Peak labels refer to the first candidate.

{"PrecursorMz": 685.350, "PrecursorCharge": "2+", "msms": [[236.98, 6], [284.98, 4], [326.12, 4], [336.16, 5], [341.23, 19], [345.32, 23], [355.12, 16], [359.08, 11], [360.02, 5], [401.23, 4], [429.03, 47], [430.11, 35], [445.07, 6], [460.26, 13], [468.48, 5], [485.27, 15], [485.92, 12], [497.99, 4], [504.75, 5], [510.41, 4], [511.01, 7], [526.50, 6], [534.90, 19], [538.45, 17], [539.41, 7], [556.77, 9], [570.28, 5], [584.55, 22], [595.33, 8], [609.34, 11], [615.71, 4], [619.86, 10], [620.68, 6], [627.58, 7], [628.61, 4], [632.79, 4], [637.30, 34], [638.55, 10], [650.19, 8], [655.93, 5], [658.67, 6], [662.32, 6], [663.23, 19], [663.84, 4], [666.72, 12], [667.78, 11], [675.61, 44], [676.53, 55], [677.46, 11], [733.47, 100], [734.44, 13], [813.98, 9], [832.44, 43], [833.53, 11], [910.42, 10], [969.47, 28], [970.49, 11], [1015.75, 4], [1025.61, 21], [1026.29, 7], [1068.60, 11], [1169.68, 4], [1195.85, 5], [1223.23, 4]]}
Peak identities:
ion	m/z
y3	345.32
b4	401.23
y4	460.26
y9^2	485.27
a5	510.41
y10^2	534.90
b5	538.45
b5 iso1	539.41
y11^2	584.55
b6	637.30
y12^2	650.19
y7	733.47
y7 iso1	734.44
y8	832.44
y8 iso1	833.53
b9	910.42
y9	969.47
y9 iso1	970.49
b10	1025.61
y10	1068.60
b12	1195.85
Potential peptides:
- AMVVHVGTDDLGR | confident
Mods: none
Theoretical neutral mass: 1368.6820 Da
Bond coverage: 9 of 12
Source protein: Superoxide dismutase [Cu-Zn] (M408DRAFT_15679, A0A0C3BF15)
Protein positions: 125-137
Species: Serendipita vermifera
Observed mass: 1368.685 Da
Order taken from the database: G7-D9, L11-G12

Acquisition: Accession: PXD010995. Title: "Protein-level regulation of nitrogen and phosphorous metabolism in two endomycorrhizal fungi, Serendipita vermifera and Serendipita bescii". The sample was obtained from Serendipita vermifera MAFF 305830. Experimental condition: method: 2D LC-MS/MS, LTQ Orbitrap. For digestion, trypsin was used. MS2 resolution: low (0.5 m/z tolerance).